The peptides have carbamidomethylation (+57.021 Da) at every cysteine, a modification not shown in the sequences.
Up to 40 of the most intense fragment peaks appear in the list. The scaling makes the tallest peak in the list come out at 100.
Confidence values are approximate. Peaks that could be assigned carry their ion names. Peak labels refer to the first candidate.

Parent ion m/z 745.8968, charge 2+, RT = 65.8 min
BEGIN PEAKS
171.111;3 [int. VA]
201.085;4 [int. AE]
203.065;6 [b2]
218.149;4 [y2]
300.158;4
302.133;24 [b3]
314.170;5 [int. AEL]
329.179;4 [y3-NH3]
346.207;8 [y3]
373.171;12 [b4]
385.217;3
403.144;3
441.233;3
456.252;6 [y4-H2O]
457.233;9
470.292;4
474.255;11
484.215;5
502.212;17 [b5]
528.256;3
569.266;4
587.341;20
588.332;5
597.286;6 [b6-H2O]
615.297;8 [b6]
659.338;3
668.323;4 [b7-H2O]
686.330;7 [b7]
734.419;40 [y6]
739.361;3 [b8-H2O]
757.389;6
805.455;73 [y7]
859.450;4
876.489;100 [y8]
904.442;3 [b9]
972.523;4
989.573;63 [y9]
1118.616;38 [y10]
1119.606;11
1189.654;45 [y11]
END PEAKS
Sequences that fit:
* SDVAELAAFLQQAK	99%
Modifications: none
Chemical formula: C66H107N17O22
Calculated mass: 1489.7777 Da
Precursor mass error: +0.9 ppm
Protein: Calcyclin-binding protein (Dmel\CG3226, Q9W3Y3)
Taxon: Drosophila melanogaster
Precursor neutral mass: 1489.779 Da
Residues whose order the peaks leave open: S1-D2, L10-Q11, A13-K14

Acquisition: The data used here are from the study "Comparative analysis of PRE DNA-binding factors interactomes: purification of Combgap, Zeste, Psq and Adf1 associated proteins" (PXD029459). Material from Drosophila melanogaster was analysed. Experimental condition: strain: S2 cells; material: nuclear extract; extract: immunoprecipitation eluate. Digested with trypsin. Run on Orbitrap Fusion Lumos.